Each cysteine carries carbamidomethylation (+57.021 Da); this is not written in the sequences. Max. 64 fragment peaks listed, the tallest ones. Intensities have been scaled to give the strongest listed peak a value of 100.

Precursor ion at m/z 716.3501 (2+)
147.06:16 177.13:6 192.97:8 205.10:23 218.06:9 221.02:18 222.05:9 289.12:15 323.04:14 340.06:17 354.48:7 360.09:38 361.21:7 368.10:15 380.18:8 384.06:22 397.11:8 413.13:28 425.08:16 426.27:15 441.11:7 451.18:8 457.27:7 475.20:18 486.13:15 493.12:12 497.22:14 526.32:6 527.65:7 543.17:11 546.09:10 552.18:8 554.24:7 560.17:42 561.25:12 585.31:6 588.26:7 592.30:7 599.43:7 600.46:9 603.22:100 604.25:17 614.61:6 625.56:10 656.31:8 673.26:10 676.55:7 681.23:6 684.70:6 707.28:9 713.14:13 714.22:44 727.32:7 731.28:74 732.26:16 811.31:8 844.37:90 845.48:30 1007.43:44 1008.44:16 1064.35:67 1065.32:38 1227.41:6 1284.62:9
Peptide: FGYGYIQGADAAAK 0.99
Modifications: none | Calculated monoisotopic mass: 1430.6830 Da | Bond coverage: 13 of 13 | Source protein: Basic membrane protein (HMPREF0389_01008, D6GQN3) | Position in protein: 188-201 | Protein's organism: Filifactor alocis | Order taken from the database: none
Peak annotations: [(147.06, "y1"), (177.13, "a2"), (205.10, "b2"), (218.06, "y2"), (289.12, "y3"), (340.06, "a3"), (360.09, "y4"), (361.21, "y4 isotope"), (368.10, "b3"), (397.11, "a4"), (425.08, "b4"), (457.27, "y5-H2O"), (475.20, "y5"), (546.09, "y6"), (560.17, "a5"), (585.31, "y7-H2O"), (588.26, "b5"), (603.22, "y7"), (604.25, "y7 isotope"), (673.26, "a6"), (707.28, "precursor-H2O^2"), (714.22, "y8-NH3"), (731.28, "y8"), (732.26, "y8 isotope"), (811.31, "b7-H2O"), (844.37, "y9"), (845.48, "y9 isotope"), (1007.43, "y10"), (1008.44, "y10 isotope"), (1064.35, "y11"), (1065.32, "y11 isotope"), (1227.41, "y12"), (1284.62, "y13")]

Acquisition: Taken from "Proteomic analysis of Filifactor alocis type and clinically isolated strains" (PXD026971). The sample derives from Filifactor alocis. Protease: trypsin. Instrument: Orbitrap Fusion; fragmentation: HCD. Fragment tolerance: 0.5 m/z.